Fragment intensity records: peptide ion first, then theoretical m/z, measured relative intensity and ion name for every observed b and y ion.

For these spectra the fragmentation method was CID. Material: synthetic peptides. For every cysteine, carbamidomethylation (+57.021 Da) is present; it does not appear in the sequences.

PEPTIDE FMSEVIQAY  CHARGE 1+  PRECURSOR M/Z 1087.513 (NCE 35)
(381.1768,2) y3
(494.2609,5) y4
(495.1908,3) b4
(593.3293,3) y5
(594.2592,12) b5
(707.3433,27) b6
(722.3719,5) y6
(809.4039,3) y7
(835.4019,30) b7
(906.4390,100) b8

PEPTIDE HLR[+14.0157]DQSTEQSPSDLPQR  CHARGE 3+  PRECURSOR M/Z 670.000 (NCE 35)
(251.1503,2) b2
(332.6799,1) b5++
(376.1959,2) b6++
(400.2303,27) y3
(406.7167,32) y7++
(426.7198,5) b7++
(450.2327,8) y8++
(491.2411,32) b8++
(513.3143,40) y4
(514.2620,12) y9++
(536.2939,8) b4
(555.2703,77) b9++
(598.7864,88) b10++
(628.3413,8) y5
(629.3071,4) y11++
(647.3127,8) b11++
(664.3525,17) b5
(690.8287,5) b12++
(715.3734,12) y6
(736.8524,2) y13++
(748.3422,46) b13++
(751.3846,2) b6
(794.3659,3) y14++
(804.8843,31) b14++
(812.4261,100) y7
(852.4323,7) b7
(853.4106,3) b15++
(879.4243,7) y15++
(899.4581,36) y8
(917.4399,7) b16++
(935.9663,3) y16++
(981.4749,14) b8
(1027.5167,9) y9
(1109.5334,8) b9
(1156.5593,3) y10
(1196.5654,10) b10

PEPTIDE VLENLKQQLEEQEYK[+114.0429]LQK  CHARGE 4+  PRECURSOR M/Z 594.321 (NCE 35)
(213.1598,4) b2
(388.2554,2) y3
(517.2667,1) y11+++
(525.7825,1) y7++
(569.3293,3) b5
(630.3933,2) y4
(640.3459,3) y14+++
(654.8251,3) y9++
(678.3602,11) y15+++
(711.3672,2) y10++
(721.3745,100) y16+++
(726.8883,1) b12++
(759.0692,11) y17+++
(775.3965,1) y11++
(791.4096,1) b13++
(793.4567,2) y5
(922.4993,1) y6

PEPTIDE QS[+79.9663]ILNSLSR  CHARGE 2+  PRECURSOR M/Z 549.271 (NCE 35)
(175.1190,9) y1
(262.1510,54) y2
(288.6586,2) y5++
(296.0642,4) b2
(345.2007,5) y6++
(375.2350,31) y3
(401.7427,3) y7++
(409.1483,5) b3
(462.2671,100) y4
(485.2419,4) y8++
(522.2324,19) b4
(576.3100,93) y5
(636.2753,5) b5
(689.3940,49) y6
(723.3073,2) b6
(802.4781,13) y7
(836.3914,7) b7
(923.4234,2) b8
(969.4765,2) y8